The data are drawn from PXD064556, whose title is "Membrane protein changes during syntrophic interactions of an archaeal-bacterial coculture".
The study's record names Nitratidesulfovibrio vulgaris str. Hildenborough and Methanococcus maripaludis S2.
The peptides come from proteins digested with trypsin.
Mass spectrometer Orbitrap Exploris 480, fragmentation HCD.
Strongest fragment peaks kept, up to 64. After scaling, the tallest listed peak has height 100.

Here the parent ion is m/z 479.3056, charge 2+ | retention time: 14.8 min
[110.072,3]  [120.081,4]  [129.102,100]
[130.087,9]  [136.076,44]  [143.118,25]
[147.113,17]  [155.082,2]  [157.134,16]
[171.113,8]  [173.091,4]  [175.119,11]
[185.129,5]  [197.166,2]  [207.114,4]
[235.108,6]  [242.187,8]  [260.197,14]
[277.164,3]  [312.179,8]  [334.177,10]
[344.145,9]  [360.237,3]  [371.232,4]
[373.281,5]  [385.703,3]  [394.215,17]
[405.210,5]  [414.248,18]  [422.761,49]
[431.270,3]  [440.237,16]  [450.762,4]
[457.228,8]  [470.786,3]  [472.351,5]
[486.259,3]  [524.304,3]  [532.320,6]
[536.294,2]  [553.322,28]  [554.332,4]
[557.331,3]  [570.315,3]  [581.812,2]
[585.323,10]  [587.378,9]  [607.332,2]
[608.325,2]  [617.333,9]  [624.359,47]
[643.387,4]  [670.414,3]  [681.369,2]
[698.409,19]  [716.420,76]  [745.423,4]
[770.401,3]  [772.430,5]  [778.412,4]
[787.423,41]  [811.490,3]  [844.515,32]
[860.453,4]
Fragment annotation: 147.113 -> y1 | 260.197 -> y2 | 373.281 -> y3 | 472.351 -> y4 | 587.378 -> y5 | 716.420 -> y6 | 844.515 -> y7 | 422.761 -> y7²⁺ | 242.187 -> b2 | 371.232 -> b3 | 486.259 -> b4 | 585.323 -> b5 | 698.409 -> b6 | 811.490 -> b7 | 129.102 -> y1-H2O | 130.087 -> y1-NH3 | 414.248 -> y7-NH3²⁺ | 557.331 -> a5 | 670.414 -> a6 | 470.786 -> precursor-NH3²⁺ | 344.145 -> internal EDV | 457.228 -> internal EDVI
Likeliest peptide: IKEDVILK - 0.99
Chemical formula: C44H80N10O13; Monoisotopic mass: 956.5906 Da; Measured neutral mass: 956.597 Da